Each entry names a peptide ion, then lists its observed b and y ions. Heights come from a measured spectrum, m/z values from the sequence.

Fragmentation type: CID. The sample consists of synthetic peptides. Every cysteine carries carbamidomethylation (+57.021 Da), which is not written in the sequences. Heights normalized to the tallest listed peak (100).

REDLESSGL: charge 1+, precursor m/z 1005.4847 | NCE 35
286.1510 5 b2
401.1779 100 b3
514.2620 24 b4
643.3046 92 b5
730.3366 13 b6
817.3687 13 b7
849.3836 1 y8
874.3901 28 b8

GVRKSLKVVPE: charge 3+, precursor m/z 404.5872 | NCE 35
148.0604 2 y1
245.1132 26 y2
385.2558 3 b7^2+
434.7900 6 b8^2+
441.2932 4 b4
484.3242 100 b9^2+
528.3253 2 b5
532.8506 8 b10^2+

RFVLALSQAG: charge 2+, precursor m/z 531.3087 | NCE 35
275.1350 2 y3
350.7289 5 b6^2+
362.1670 12 y4
394.2449 5 b7^2+
403.2452 4 b3
458.2742 11 b8^2+
475.2511 8 y5
493.7927 100 b9^2+
516.3293 7 b4
546.2882 3 y6
587.3664 11 b5
659.3723 3 y7
700.4504 34 b6
787.4825 6 b7
915.5411 12 b8

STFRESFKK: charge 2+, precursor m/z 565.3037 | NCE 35
189.0870 1 b2
275.2078 5 y2
422.2762 3 y3
471.2638 6 y7^2+
492.2565 14 b4
509.3082 8 y4
521.7877 3 y8^2+
621.2991 11 b5
638.3508 3 y5
708.3311 7 b6
855.3995 61 b7
941.5203 2 y7
983.4945 100 b8